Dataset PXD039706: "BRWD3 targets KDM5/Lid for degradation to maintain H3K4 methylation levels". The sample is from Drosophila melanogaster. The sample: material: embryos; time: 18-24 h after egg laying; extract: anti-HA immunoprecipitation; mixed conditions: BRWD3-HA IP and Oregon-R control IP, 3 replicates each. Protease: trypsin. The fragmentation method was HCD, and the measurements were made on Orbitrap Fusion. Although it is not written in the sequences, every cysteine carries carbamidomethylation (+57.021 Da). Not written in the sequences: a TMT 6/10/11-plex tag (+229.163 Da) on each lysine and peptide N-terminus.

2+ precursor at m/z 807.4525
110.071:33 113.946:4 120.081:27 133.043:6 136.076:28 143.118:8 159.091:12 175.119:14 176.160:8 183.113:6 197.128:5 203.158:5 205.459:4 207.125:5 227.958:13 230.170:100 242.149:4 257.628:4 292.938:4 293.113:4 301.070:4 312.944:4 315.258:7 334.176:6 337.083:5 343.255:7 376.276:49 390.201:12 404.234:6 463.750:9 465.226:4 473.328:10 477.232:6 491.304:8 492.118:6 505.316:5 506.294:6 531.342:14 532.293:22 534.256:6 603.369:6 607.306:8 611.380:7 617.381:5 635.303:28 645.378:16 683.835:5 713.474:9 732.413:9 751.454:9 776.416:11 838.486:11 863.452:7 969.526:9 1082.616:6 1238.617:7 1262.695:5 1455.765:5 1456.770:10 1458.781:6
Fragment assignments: y1 +K (376.276), y2 +D (491.304), y4 +FL (751.454), y5 +S (838.486), y6 +M (969.526), y7 +I (1082.616), b2 +SS (404.234), b3 +Q (532.293), b4 +I (645.378), b5 +M (776.416), b6 +S (863.452), b9 +FLD (1238.617), a4 (617.381), immonium F (120.081), cleaved tag (230.170)
Peptide call: SSQIMSFLDK 99%
Calculated monoisotopic mass: 1612.8900 Da
Precursor error: +0.3 ppm
Cleavages seen: 7 of 9
Protein: Mediator of RNA polymerase II transcription subunit 14 (MED14, Q9W0P8)
Position in protein: 101-110
Order taken from the database: S1-S2, F7-L8